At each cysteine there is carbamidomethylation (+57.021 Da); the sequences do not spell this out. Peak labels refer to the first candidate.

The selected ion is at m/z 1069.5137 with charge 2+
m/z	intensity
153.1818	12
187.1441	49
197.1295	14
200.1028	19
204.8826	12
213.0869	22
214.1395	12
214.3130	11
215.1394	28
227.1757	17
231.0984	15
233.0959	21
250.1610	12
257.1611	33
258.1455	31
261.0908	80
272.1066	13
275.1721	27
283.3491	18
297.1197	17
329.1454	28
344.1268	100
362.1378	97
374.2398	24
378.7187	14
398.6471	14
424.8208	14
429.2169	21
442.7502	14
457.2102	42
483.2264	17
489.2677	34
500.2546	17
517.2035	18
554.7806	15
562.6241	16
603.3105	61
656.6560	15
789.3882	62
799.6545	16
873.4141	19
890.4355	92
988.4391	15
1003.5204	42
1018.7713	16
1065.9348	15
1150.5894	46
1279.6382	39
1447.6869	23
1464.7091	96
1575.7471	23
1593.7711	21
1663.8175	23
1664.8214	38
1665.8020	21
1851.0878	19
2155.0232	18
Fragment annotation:
ion	m/z
internal TL-CO	187.1441
internal TL-H2O	197.1295
internal AQ	200.1028
internal ET-H2O	213.0869
internal TL	215.1394
internal ET	231.0984
a2	233.0959
y2-H2O	257.1611
y2-NH3	258.1455
b2	261.0908
y2	275.1721
internal NDV	329.1454
b3-H2O	344.1268
b3	362.1378
y3	374.2398
b4-H2O	457.2102
y4	489.2677
internal TWND	517.2035
y5	603.3105
y6	789.3882
y7-NH3	873.4141
y7	890.4355
b9	988.4391
y8	1003.5204
y9	1150.5894
y10	1279.6382
y12-NH3	1447.6869
y12	1464.7091
y13-NH3	1575.7471
y14	1663.8175
y14 M+1	1664.8214
Matches:
- METLAQGQEFLTWNDVQK - 99%
PTMs: none | Formula: C94H144N24O31S | Precursor error: -1.0 ppm | Backbone bonds with an ion: 13 of 17 | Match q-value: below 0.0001 | From protein: IQ motif containing GTPase activating protein 2 (iqgap2, A0A8C4IQQ0) | Protein positions: 505-522 | Residues the ladder does not order: M1-E2, A5-Q6, G7-Q8, Q17-K18

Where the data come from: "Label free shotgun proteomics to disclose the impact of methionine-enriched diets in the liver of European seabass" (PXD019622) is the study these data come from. This one is from Dicentrarchus labrax. Sample details: material: liver; time: 85 days of feeding. The digesting enzyme was trypsin. The measurements were made on Q Exactive.